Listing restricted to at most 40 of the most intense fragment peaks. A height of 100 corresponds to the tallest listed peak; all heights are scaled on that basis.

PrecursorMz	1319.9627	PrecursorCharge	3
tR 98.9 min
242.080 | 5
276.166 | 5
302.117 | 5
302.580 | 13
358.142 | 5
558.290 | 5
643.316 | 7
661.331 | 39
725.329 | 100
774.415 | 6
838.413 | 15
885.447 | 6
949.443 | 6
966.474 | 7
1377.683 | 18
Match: LGGTTQYTVNNQM[+15.9949]VNATLMNIADNPTNVQLPGM[+15.9949]YNK
Estimated probability: 0.30
Could also be: LGGTTQYTVNNQMVNATLM[+15.9949]NIADNPTNVQLPGM[+15.9949]YNK, probability 0.30
The peaks do not settle the modification site.
Annotated peaks, taking the likeliest candidate:
| m/z | ion |
|---|---|
| 302.117 | internal-PGM[+15.9949] |
| 558.290 | b6 |
| 661.331 | y6-CH4SO |
| 725.329 | y6 |
| 774.415 | y7-CH4SO |
| 838.413 | y7 |
| 949.443 | y8-NH3 |
| 966.474 | y8 |
| 1377.683 | y12 |

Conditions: Derived from Cajanus cajan. The sample: material: leaf. Enzymatic digestion was performed using trypsin. Mass spectrometer: Q Exactive HF.